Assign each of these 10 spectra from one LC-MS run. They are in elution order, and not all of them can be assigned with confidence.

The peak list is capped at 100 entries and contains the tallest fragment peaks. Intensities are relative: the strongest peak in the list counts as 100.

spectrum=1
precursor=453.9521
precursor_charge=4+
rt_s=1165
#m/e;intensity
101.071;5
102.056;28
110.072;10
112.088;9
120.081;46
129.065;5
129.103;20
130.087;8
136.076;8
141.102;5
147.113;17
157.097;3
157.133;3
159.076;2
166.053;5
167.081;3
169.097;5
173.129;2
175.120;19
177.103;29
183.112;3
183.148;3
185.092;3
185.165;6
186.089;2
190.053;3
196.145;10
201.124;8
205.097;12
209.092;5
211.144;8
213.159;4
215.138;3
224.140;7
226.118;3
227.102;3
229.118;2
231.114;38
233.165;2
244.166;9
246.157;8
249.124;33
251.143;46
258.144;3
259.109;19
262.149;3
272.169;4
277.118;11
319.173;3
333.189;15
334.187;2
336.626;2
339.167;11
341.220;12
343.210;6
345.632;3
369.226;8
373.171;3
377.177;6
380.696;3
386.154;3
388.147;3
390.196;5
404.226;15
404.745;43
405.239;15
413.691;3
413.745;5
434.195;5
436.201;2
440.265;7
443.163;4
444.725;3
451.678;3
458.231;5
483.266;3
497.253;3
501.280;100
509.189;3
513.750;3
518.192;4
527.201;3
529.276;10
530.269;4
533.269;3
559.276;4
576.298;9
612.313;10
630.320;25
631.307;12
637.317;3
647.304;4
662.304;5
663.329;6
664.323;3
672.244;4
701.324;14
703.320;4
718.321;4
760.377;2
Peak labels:
| m/z | ion |
|---|---|
| 102.056 | a1 |
| 110.072 | immonium H |
| 120.081 | immonium F |
| 129.103 | y1-H2O |
| 130.087 | y1-NH3 |
| 147.113 | y1 |
| 258.144 | y2-H2O |
| 336.626 | b6-H2O++ |
| 345.632 | b6++ |
| 373.171 | y3-NH3 |
| 380.696 | y7++ |
| 386.154 | b3-H2O |
| 390.196 | y3 |
| 518.192 | b9-H2O++ |
| 527.201 | b9++ |
| 559.276 | y5-NH3 |
| 576.298 | y5 |
| 663.329 | y6 |
| 672.244 | b6-H2O |
| 760.377 | y7 |
Candidates, best first:
  EHHN[Deamidated]GNFTDPSSVNEK (0.65)
  EHHNGN[Deamidated]FTDPSSVNEK (0.15)

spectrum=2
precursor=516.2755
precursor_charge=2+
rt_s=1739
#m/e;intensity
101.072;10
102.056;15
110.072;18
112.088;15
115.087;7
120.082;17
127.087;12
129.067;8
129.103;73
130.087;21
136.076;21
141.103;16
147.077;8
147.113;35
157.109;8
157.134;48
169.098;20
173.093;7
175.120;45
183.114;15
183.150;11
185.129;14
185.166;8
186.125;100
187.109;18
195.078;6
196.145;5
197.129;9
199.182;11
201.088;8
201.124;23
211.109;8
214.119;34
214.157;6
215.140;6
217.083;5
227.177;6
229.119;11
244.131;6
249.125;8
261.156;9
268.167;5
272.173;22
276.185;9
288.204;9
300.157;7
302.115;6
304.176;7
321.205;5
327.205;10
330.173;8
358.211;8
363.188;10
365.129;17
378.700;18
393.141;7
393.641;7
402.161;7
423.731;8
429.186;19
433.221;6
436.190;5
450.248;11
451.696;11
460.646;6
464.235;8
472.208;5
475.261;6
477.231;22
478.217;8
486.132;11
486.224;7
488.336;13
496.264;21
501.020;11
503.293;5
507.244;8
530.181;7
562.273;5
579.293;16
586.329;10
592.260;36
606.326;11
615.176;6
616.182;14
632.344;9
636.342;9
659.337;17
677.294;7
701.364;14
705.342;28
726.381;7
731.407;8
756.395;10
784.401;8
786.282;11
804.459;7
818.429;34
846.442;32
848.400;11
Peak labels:
| m/z | ion |
|---|---|
| 102.056 | immonium E |
| 129.103 | y1-H2O |
| 130.087 | y1-NH3 |
| 147.113 | y1 |
| 186.125 | a2 |
| 214.119 | b2 |
| 327.205 | b3 |
| 363.188 | y3 |
| 450.248 | y8-H2O++ |
| 477.231 | y4 |
| 592.260 | y5 |
| 705.342 | y6 |
| 756.395 | b7 |
| 818.429 | y7 |
Candidates, best first:
  NVLLN[Deamidated]NSEK (0.65)
  NVLLNN[Deamidated]SEK (0.30)

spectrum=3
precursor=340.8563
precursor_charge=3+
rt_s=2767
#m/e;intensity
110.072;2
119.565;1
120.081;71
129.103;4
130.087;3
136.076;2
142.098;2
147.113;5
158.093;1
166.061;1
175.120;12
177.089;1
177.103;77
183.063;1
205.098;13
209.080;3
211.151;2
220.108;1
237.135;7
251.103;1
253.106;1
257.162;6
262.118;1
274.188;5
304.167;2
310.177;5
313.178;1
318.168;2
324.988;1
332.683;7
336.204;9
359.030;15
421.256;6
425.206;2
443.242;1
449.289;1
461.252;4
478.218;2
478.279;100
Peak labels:
| m/z | ion |
|---|---|
| 110.072 | immonium H |
| 120.081 | immonium F |
| 129.103 | y1-H2O |
| 130.087 | y1-NH3 |
| 136.076 | immonium Y |
| 147.113 | y1 |
| 237.135 | b2 |
| 310.177 | y2 |
| 336.204 | b3 |
| 425.206 | y3 |
| 449.289 | b4 |
Candidates, best first:
  VHVIFN[Deamidated]YK (0.95)
Mods: deamidation on N6 | Molecular formula: C50H73N11O12 | Calculated monoisotopic mass: 1019.5440 Da

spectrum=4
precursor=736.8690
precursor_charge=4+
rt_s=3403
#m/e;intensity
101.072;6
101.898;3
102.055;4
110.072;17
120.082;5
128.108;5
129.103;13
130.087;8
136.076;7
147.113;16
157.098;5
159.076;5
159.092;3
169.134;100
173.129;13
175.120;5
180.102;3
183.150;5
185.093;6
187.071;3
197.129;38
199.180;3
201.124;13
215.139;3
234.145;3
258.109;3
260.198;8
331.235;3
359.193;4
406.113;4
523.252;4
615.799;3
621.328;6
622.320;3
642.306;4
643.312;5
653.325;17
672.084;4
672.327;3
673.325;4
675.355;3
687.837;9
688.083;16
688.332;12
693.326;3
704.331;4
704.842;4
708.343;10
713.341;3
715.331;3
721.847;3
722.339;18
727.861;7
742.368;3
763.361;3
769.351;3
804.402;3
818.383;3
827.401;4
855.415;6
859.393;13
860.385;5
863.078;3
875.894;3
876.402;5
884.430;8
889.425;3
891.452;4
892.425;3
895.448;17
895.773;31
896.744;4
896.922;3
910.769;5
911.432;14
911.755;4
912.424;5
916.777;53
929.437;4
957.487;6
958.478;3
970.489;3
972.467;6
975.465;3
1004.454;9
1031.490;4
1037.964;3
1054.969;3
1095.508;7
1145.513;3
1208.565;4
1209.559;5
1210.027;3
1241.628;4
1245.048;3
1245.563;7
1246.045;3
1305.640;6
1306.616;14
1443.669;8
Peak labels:
| m/z | ion |
|---|---|
| 101.072 | immonium Q |
| 102.055 | immonium E |
| 110.072 | immonium H |
| 129.103 | y1-H2O |
| 130.087 | y1-NH3 |
| 136.076 | immonium Y |
| 147.113 | y1 |
| 157.098 | int PS-CO |
| 159.076 | int AD-CO |
| 169.134 | a2 |
| 185.093 | int PS |
| 187.071 | int AD |
| 197.129 | b2 |
| 258.109 | int EQ |
| 260.198 | y2 |
| 331.235 | y3 |
| 621.328 | y12-CH4SO++ |
| 653.325 | y12++ |
| 675.355 | y6 |
| 713.341 | y13-NH3++ |
| 721.847 | y13++ |
| 763.361 | y20+++ |
| 804.402 | y7 |
| 855.415 | y22+++ |
| 884.430 | y23+++ |
| 891.452 | y8 |
| 916.777 | y24+++ |
| 1095.508 | y10 |
| 1208.565 | y11 |
| 1209.559 | y11 isotope |
| 1305.640 | y12 |
Candidates, best first:
  PVPSYIQRPDYADHPLGM[Oxidation]SESEQALK (0.90)
Mods: oxidation on M18 | Molecular formula: C129H198N34O43S | Calculated monoisotopic mass: 2943.4073 Da

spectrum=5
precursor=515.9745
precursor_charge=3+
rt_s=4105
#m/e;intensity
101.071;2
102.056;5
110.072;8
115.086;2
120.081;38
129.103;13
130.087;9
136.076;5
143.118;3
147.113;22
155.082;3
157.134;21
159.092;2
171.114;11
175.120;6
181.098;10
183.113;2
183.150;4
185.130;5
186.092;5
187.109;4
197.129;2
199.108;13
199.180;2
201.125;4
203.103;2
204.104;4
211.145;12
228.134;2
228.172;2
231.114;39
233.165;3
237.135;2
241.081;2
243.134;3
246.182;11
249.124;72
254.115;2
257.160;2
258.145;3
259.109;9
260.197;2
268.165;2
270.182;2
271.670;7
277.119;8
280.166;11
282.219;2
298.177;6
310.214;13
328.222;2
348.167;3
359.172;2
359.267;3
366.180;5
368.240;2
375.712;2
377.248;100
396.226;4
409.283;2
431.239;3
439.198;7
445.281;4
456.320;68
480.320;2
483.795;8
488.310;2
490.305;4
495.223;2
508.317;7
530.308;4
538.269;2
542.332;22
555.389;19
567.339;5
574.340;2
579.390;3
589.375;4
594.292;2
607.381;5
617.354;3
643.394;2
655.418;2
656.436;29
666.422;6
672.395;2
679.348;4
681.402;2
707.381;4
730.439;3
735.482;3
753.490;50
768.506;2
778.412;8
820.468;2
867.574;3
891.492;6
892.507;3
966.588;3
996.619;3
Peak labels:
| m/z | ion |
|---|---|
| 101.071 | immonium Q |
| 102.056 | immonium E |
| 110.072 | immonium H |
| 129.103 | y1-H2O |
| 130.087 | y1-NH3 |
| 147.113 | y1 |
| 157.134 | a2 |
| 185.130 | b2 |
| 257.160 | y2-H2O |
| 258.145 | y2-NH3 |
| 271.670 | y5++ |
| 445.281 | y4 |
| 490.305 | y9-NH3++ |
| 542.332 | y5 |
| 567.339 | y10++ |
| 655.418 | y6 |
| 672.395 | y12-H2O++ |
| 679.348 | b6 |
| 681.402 | y12++ |
| 768.506 | y7 |
| 778.412 | b7 |
| 867.574 | y8 |
| 891.492 | b8 |
| 996.619 | y9 |
Candidates, best first:
  AIEVHEVLLPGLQK (0.99)
Mods: none | Molecular formula: C71H120N18O20 | Calculated monoisotopic mass: 1544.8926 Da

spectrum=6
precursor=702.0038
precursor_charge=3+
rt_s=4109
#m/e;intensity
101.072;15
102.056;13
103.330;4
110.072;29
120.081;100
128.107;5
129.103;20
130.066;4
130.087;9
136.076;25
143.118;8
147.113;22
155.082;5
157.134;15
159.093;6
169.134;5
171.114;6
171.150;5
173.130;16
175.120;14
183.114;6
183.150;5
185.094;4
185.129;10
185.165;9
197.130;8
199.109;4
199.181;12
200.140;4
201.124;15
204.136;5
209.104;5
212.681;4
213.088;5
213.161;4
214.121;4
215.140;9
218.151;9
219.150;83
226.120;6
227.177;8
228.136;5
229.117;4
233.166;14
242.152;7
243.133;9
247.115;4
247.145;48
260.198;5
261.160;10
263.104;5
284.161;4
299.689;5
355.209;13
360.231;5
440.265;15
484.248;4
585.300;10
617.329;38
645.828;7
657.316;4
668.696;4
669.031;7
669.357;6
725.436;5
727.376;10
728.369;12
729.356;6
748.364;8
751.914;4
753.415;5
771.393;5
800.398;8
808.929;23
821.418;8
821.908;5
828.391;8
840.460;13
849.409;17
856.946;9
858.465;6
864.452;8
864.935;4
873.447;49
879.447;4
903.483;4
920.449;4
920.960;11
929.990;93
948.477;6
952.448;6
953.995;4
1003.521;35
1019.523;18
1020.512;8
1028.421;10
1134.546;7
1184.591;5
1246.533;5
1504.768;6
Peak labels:
| m/z | ion |
|---|---|
| 101.072 | immonium Q |
| 102.056 | immonium E |
| 120.081 | immonium F |
| 129.103 | y1-H2O |
| 130.087 | y1-NH3 |
| 147.113 | y1 |
| 173.130 | a2 |
| 183.114 | b2-H2O |
| 201.124 | b2 |
| 204.136 | y2 |
| 284.161 | b3-H2O |
| 617.329 | y6 |
| 727.376 | y7-H2O |
| 728.369 | y7-NH3 |
| 828.391 | y15++ |
| 840.460 | y8-H2O |
| 858.465 | y8 |
| 920.449 | y17-CH4SO++ |
| 952.448 | y17++ |
| 1028.421 | b9 |
| 1246.533 | b11 |
Candidates, best first:
  VTTM[Oxidation]DAELEFAIQPNTTGK with a sodium ion in place of a proton (+21.982 Da) (unlocalised) (0.40)

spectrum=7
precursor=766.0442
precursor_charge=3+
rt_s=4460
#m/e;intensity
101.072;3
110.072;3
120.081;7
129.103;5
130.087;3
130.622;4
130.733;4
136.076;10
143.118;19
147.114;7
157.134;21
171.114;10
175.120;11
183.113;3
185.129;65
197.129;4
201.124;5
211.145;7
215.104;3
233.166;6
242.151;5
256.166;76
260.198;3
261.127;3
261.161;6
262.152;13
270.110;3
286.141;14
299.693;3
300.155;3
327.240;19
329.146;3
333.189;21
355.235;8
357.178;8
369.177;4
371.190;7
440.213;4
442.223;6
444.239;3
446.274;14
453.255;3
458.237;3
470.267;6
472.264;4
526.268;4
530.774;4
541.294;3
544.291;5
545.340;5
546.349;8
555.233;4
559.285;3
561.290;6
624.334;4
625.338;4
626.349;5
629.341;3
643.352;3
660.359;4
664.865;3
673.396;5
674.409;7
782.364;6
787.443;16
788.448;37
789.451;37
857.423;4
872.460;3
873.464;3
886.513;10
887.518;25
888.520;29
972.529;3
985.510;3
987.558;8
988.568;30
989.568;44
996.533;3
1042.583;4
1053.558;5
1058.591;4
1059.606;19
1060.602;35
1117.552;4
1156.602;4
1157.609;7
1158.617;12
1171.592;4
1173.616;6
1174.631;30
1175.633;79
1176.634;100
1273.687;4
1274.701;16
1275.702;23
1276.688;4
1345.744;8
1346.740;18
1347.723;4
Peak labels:
| m/z | ion |
|---|---|
| 101.072 | immonium Q |
| 120.081 | immonium F |
| 129.103 | y1-H2O |
| 130.087 | y1-NH3 |
| 147.114 | y1 |
| 260.198 | y2 |
| 530.774 | y10++ |
| 555.233 | b4 |
| 559.285 | y11++ |
| 561.290 | y5 |
| 660.359 | y6 |
| 782.364 | b7 |
| 1053.558 | y11-CH4SO |
| 1117.552 | y11 |
Candidates, best first:
  IMM[Dioxidation]FIGGPATQGPGM[Oxidation]VVGDELK (0.25)
  IM[Dioxidation]MFIGGPATQGPGM[Oxidation]VVGDELK (0.10)

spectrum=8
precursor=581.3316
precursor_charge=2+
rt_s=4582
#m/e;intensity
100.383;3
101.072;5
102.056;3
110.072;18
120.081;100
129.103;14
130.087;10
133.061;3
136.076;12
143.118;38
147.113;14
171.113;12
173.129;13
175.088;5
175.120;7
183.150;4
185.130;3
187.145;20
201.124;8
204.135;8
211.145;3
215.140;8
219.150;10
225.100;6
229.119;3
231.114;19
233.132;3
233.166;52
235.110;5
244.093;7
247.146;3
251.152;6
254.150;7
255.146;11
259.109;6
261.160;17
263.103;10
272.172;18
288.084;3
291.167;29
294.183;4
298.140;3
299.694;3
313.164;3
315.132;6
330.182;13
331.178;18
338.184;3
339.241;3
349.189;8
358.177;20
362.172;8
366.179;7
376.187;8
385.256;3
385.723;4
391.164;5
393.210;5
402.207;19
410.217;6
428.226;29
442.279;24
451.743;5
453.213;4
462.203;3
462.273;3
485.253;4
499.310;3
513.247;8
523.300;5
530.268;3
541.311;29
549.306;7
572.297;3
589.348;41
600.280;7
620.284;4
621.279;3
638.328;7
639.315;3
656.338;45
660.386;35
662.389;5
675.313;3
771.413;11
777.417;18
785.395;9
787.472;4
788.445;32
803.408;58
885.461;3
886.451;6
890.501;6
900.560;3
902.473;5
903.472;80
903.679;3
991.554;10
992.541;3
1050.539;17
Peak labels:
| m/z | ion |
|---|---|
| 129.103 | y1-H2O |
| 130.087 | y1-NH3 |
| 143.118 | a2 |
| 147.113 | y1 |
| 171.113 | b2 |
| 254.150 | b3-H2O |
| 331.178 | y2-H2O |
| 349.189 | y2 |
| 462.273 | y3 |
| 549.306 | y4 |
| 662.389 | y5 |
| 777.417 | y6 |
| 890.501 | y7 |
| 991.554 | y8 |
Candidates, best first:
  GITIDISLW[Oxidation]K (0.40)

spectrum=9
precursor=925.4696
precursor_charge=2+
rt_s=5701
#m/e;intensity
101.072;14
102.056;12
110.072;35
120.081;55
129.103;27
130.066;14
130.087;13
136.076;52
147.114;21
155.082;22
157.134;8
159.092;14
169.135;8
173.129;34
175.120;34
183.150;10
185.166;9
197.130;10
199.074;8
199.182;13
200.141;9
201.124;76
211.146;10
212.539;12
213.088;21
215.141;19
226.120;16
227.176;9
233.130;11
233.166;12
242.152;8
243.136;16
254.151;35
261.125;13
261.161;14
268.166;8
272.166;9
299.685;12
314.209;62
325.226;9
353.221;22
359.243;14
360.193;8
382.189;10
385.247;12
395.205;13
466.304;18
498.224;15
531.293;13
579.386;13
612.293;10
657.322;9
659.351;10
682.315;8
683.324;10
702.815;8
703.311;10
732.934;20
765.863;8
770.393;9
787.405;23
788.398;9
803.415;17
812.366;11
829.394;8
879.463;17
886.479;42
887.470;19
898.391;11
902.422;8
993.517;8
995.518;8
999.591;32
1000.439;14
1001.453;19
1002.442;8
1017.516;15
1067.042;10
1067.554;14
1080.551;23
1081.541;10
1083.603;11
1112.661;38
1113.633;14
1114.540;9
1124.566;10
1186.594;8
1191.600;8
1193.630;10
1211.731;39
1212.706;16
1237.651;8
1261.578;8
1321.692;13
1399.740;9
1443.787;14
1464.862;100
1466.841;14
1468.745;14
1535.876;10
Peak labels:
| m/z | ion |
|---|---|
| 101.072 | immonium Q |
| 102.056 | immonium E |
| 110.072 | immonium H |
| 120.081 | immonium F |
| 175.120 | y1 |
| 382.189 | b3 |
| 657.322 | b5 |
| 770.393 | b6 |
| 803.415 | y13++ |
| 879.463 | y7 |
| 993.517 | y8 |
| 1080.551 | y9 |
| 1193.630 | y10 |
| 1321.692 | y11 |
| 1468.745 | y12 |
Candidates, best first:
  PFHFQISNPEFAFLR (0.90)
Mods: none | Molecular formula: C90H124N22O21 | Calculated monoisotopic mass: 1848.9311 Da

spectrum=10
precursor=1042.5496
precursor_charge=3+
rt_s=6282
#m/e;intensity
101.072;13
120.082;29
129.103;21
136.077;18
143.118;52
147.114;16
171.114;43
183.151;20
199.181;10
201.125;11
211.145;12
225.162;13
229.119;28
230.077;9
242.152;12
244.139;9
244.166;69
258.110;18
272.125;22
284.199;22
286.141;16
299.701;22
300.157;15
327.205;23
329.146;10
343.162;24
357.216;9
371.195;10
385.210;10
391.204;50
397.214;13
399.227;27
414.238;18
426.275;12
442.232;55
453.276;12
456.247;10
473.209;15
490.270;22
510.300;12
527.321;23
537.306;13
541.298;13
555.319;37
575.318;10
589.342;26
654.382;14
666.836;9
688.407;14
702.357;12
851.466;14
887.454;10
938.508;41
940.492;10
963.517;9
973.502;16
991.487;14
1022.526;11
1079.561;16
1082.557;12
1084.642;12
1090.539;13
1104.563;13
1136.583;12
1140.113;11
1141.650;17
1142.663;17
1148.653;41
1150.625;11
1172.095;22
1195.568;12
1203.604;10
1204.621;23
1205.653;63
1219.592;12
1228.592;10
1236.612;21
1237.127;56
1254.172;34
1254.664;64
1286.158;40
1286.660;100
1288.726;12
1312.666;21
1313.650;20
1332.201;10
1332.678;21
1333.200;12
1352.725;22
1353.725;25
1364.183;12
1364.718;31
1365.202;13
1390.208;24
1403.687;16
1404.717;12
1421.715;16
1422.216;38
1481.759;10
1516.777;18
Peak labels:
| m/z | ion |
|---|---|
| 101.072 | immonium Q |
| 120.082 | immonium F |
| 129.103 | y1-H2O |
| 136.077 | immonium Y |
| 143.118 | a2 |
| 147.114 | y1 |
| 171.114 | b2 |
| 183.151 | int PI-CO |
| 201.125 | int IS |
| 211.145 | int PI |
| 229.119 | int ID |
| 242.152 | int LQ |
| 244.166 | y2 |
| 258.110 | int QE |
| 272.125 | int DGV |
| 284.199 | b3 |
| 286.141 | int IDG |
| 300.157 | int VEA |
| 327.205 | y3-CH4SO |
| 371.195 | int LQE |
| 385.210 | int IDGV |
| 391.204 | y3 |
| 399.227 | b4 |
| 426.275 | y4-CH4SO |
| 442.232 | int ALQE |
| 456.247 | b5 |
| 490.270 | y4 |
| 527.321 | a6 |
| 537.306 | b6-H2O |
| 555.319 | b6 |
| 589.342 | y5 |
| 654.382 | b7 |
| 688.407 | y6 |
| 851.466 | y7 |
| 938.508 | y8 |
| 1022.526 | y18++ |
| 1082.557 | b11 |
| 1084.642 | y10-CH4SO |
| 1136.583 | y20++ |
| 1148.653 | y10 |
| 1172.095 | y21++ |
| 1204.621 | y22-CH4SO++ |
| 1205.653 | y11 |
| 1236.612 | y22++ |
| 1286.158 | y23++ |
| 1286.660 | y23++ isotope |
| 1288.726 | y12-CH4SO |
| 1332.201 | y25-CH4SO++ |
| 1332.678 | b13 |
| 1352.725 | y12 |
| 1353.725 | y12 isotope |
| 1364.183 | y25++ |
| 1403.687 | b14 |
| 1421.715 | y26++ |
| 1422.216 | y26++ isotope |
| 1481.759 | y13 |
| 1516.777 | b15 |
Candidates, best first:
  GLIDGVVEADLVEALQEFGPISYVVVM[Oxidation]PK, carrying a sodium ion in place of a proton (+21.982 Da) at an undetermined site (0.90)

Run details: Taxonomy: Homo sapiens. The study asks how knockdown of the polyadenylation factor CPSF6 alters temperature compensation of the circadian clock in human U-2 OS cells. Control (non-silencing shRNA) and CPSF6 knockdown cells were grown at 32, 37 and 39 °C in four replicates each. Proteomes were compared alongside 3′-end RNA-seq. Sample conditions: strain: U-2 OS; material: cells. Enzymatic digestion was performed using trypsin. Fragment spectra were generated by HCD and measured on Q Exactive HF.